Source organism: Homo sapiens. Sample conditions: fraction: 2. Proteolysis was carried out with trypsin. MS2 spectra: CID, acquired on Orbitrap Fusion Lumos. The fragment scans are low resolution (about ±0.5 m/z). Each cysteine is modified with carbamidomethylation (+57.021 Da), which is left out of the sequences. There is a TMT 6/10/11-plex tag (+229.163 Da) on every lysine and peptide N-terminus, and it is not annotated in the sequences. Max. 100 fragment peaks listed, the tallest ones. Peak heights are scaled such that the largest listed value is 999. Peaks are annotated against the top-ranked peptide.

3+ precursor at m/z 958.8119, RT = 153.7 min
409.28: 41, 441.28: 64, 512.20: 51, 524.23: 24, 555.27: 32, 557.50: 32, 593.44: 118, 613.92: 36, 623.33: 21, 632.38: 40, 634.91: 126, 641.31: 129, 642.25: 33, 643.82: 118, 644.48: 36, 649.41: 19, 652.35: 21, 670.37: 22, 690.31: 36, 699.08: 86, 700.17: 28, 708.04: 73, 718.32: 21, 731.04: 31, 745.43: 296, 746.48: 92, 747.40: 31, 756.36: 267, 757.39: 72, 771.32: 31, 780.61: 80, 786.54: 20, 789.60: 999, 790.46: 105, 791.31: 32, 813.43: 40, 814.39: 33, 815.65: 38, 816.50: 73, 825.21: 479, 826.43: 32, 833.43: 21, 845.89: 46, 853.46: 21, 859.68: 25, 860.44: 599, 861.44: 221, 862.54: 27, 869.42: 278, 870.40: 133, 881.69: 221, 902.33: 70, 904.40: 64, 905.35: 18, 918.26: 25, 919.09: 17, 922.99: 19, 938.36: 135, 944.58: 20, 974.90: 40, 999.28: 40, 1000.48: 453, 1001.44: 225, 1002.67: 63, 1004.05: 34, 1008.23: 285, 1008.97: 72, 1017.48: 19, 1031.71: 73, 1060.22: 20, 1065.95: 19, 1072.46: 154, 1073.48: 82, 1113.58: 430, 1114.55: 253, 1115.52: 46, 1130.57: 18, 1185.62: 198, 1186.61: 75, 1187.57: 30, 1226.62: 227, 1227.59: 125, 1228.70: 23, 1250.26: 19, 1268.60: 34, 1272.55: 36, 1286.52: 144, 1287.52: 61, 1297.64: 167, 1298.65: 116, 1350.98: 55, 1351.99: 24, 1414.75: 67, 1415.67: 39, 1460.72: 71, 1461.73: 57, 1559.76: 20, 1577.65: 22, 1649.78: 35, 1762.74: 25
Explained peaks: [(441.28, "y3"), (512.20, "y4"), (593.44, "b8++"), (613.92, "y10++"), (623.33, "y5-H2O"), (632.38, "b3"), (641.31, "y5"), (642.25, "y5 M+1"), (643.82, "b9++"), (731.04, "y12++"), (745.43, "b4"), (746.48, "b4 M+1"), (756.36, "y6"), (757.39, "y6 M+1"), (789.60, "b11++"), (825.21, "b12++"), (860.44, "b5"), (861.44, "b5 M+1"), (869.42, "y7"), (870.40, "y7 M+1"), (881.69, "b13++"), (938.36, "b14++"), (1000.48, "y8"), (1001.44, "y8 M+1"), (1008.23, "y17++"), (1060.22, "b16++"), (1072.46, "b7"), (1073.48, "b7 M+1"), (1113.58, "y9"), (1114.55, "y9 M+1"), (1185.62, "b8"), (1186.61, "b8 M+1"), (1226.62, "y10"), (1227.59, "y10 M+1"), (1268.60, "b9-H2O"), (1286.52, "b9 or b20++"), (1297.64, "y11"), (1298.65, "y11 M+1"), (1414.75, "b10"), (1415.67, "b10 M+1"), (1460.72, "y12"), (1461.73, "y12 M+1")]
Possible identities:
* ECLIDPDLTQYAIIMLDEAHER (99%)
PTMs: only the fixed ones | Chemical formula: C122[13C]4H201N30[15N]O41S2 | Calculated monoisotopic mass: 2873.4142 Da | Bond coverage: 16 of 21 | Protein: ATP-dependent RNA helicase DHX8 (DHX8, Q14562) | Precursor neutral mass: 2873.414 Da | Order not shown by the fragments: E1-L3, P6-D7, H20-R22